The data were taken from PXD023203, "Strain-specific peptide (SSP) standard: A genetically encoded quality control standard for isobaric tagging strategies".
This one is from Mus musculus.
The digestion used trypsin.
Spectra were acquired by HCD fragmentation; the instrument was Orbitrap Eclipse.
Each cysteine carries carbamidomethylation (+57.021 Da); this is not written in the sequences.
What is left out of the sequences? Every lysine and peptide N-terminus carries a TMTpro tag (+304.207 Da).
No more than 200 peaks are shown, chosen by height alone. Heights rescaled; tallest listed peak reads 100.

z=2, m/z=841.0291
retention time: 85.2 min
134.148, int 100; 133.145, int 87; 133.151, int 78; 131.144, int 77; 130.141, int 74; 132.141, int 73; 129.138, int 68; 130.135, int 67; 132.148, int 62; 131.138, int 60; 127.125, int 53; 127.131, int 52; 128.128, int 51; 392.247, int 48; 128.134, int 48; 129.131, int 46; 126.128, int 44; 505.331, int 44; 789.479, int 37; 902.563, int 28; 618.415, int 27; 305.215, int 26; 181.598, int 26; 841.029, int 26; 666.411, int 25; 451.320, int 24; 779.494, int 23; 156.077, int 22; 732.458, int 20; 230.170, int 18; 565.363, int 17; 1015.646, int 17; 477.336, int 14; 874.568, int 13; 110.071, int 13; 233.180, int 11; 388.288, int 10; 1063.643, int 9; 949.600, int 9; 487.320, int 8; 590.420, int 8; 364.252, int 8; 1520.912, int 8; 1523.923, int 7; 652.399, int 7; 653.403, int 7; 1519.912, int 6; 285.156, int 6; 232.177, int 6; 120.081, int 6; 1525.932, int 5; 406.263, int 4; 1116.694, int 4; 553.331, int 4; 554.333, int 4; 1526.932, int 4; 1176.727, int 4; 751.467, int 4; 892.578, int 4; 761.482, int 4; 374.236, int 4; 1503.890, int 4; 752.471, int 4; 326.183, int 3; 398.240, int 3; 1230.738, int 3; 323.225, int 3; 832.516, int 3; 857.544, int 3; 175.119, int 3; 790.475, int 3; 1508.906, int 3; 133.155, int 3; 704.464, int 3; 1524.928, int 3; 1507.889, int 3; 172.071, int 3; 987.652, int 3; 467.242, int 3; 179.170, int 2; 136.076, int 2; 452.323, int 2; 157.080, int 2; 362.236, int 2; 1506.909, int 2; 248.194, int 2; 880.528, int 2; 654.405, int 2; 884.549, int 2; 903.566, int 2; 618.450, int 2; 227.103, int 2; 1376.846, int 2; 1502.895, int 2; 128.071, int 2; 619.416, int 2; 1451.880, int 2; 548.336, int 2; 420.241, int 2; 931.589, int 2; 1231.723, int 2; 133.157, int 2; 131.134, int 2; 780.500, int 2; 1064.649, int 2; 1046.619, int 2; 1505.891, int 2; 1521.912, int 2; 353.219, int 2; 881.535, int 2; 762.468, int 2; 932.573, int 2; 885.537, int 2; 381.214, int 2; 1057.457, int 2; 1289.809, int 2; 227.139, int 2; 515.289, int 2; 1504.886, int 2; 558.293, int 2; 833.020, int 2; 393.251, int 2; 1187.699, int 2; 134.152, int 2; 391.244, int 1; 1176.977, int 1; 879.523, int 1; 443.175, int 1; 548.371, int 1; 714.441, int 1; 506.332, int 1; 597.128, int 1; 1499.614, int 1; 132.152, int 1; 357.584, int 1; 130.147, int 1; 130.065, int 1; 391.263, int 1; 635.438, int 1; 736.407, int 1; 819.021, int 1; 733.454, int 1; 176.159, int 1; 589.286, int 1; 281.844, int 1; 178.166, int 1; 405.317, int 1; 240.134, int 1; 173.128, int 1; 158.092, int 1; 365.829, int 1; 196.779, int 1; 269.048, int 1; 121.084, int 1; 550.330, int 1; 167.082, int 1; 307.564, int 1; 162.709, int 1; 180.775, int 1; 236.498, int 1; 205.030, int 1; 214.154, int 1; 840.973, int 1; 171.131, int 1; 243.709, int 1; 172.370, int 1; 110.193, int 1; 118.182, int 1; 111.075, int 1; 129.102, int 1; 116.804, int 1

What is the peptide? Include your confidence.
SLINGILTNK [secure, 99%]

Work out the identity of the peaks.
m/z 451.320: y1
m/z 565.363: y2
m/z 666.411: y3
m/z 779.494: y4
m/z 892.578: y5
m/z 949.600: y6
m/z 1063.643: y7
m/z 1176.727: y8
m/z 1289.809: y9
m/z 392.247: b1
m/z 505.331: b2
m/z 618.415: b3
m/z 732.458: b4
m/z 789.479: b5
m/z 902.563: b6
m/z 1015.646: b7
m/z 1116.694: b8
m/z 1230.738: b9
m/z 548.336: y2-NH3
m/z 761.482: y4-H2O
m/z 762.468: y4-NH3
m/z 874.568: y5-H2O
m/z 931.589: y6-H2O
m/z 932.573: y6-NH3
m/z 1046.619: y7-NH3
m/z 487.320: b2-H2O
m/z 714.441: b4-H2O
m/z 884.549: b6-H2O
m/z 885.537: b6-NH3
m/z 364.252: a1
m/z 477.336: a2
m/z 590.420: a3
m/z 704.464: a4
m/z 987.652: a7
m/z 832.516: parent-NH3^2+
m/z 841.029: parent^2+
m/z 172.071: internal NG
m/z 285.156: internal ING
m/z 398.240: internal LING
m/z 305.215: tag ion
m/z 126.128: reporter ion
m/z 127.125: reporter ion
m/z 127.131: reporter ion
m/z 128.128: reporter ion
m/z 128.134: reporter ion
m/z 129.131: reporter ion
m/z 129.138: reporter ion
m/z 130.135: reporter ion
m/z 130.141: reporter ion
m/z 130.147: reporter ion
m/z 131.134: reporter ion
m/z 131.138: reporter ion
m/z 131.144: reporter ion
m/z 132.141: reporter ion
m/z 132.148: reporter ion
m/z 132.152: reporter ion
m/z 133.145: reporter ion
m/z 133.151: reporter ion
m/z 133.155: reporter ion
m/z 133.157: reporter ion
m/z 134.148: reporter ion
m/z 134.152: reporter ion
m/z 393.251: b1 13C
m/z 452.323: y1 13C
m/z 506.332: b2 13C
m/z 619.416: b3 13C
m/z 733.454: b4 13C
m/z 780.500: y4 13C
m/z 790.475: b5 13C
m/z 833.020: parent-NH3^2+ 13C
m/z 903.566: b6 13C
m/z 1064.649: y7 13C
m/z 1231.723: b9 13C